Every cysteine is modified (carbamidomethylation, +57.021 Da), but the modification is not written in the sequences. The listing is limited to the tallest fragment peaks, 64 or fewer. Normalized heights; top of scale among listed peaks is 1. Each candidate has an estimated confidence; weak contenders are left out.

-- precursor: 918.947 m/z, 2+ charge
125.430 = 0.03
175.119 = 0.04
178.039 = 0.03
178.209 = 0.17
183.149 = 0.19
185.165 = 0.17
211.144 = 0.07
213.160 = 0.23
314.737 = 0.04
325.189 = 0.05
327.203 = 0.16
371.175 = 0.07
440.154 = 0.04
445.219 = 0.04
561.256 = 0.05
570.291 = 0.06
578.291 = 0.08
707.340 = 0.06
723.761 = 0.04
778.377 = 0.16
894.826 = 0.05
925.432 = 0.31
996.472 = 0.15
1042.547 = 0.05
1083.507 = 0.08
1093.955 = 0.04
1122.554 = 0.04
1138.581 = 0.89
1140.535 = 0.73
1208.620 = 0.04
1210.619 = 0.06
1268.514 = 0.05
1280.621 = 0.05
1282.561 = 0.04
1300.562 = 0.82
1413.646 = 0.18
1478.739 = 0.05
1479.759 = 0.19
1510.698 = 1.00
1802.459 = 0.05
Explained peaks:
  175.119 y1
  578.291 y6
  707.340 y7
  778.377 y8
  925.432 y9
  996.472 y10
  1083.507 y11
  1140.535 y12
  1300.562 y13
  1413.646 y14
  1510.698 y15
  213.160 b2
  327.203 b3
  1282.561 y13-H2O
  185.165 a2
  183.149 internal-PI-CO
  211.144 internal-PI
  325.189 internal-NPI
  371.175 internal-PIC
Leading candidate: IVNPICGSAFAEGTSGTR
Confidence in the match: 99%
Mods: only the fixed ones
Formula: C77H125N23O27S
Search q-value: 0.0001
From protein: Uncharacterized protein LOC113497022 (LOC113497022, A0A7E5VV90)
Protein's organism: Trichoplusia ni
Order taken from the database: I1-V2, G13-T17

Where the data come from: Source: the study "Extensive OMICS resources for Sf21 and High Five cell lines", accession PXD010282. Species listed for the study: Spodoptera frugiperda and Trichoplusia ni. The sample: strain: High Five; material: cells; extract: tryptic peptides, high pH reversed-phase prefractionated; method: MaxQuant Andromeda peak list, HCD FTMS. Digest: trypsin. The software merged each recognised isotope cluster into one peak at charge 1.